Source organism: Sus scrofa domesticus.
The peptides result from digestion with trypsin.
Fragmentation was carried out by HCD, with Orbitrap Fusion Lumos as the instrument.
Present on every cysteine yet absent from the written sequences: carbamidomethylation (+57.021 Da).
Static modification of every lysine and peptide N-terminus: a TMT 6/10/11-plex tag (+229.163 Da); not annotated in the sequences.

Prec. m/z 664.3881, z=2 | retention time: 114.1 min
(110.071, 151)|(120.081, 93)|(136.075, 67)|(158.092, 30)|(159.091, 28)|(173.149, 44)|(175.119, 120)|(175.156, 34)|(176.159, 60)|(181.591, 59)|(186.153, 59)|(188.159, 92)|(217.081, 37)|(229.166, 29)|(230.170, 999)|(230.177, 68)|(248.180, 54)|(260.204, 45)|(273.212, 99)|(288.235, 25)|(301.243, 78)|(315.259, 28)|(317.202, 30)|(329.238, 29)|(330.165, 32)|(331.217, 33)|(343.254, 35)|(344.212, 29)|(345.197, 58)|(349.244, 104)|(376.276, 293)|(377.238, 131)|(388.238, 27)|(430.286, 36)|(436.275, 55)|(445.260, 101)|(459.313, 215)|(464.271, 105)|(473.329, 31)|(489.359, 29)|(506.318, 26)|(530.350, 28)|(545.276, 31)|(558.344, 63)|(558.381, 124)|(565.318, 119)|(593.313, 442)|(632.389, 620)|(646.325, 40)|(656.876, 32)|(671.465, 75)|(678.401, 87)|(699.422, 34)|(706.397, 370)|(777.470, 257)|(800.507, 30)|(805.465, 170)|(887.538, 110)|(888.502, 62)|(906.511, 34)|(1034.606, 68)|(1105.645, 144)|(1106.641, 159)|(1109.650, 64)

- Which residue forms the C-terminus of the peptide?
  Lysine [K].

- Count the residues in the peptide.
  Number of residues: 7.

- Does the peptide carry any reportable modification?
  Modified: yes (oxidation on M6).

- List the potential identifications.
  FSELVM[Oxidation]K [98%]

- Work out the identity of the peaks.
  y1 = 376.28, b1 = 377.24, b2 = 464.27, b3 = 593.31, b4 = 706.40, b5 = 805.47, y2-CH4SO = 459.31, y3-CH4SO = 558.38, y4-CH4SO = 671.47, y5-CH4SO = 800.51, y6-CH4SO = 887.54, b6-CH4SO = 888.50, a1 = 349.24, a2 = 436.28, a3 = 565.32, a4 = 678.40, a5 = 777.47, precursor-CH4SO++ = 632.39, internal SEL = 330.17, imm(F) = 120.08, whole tag = 230.17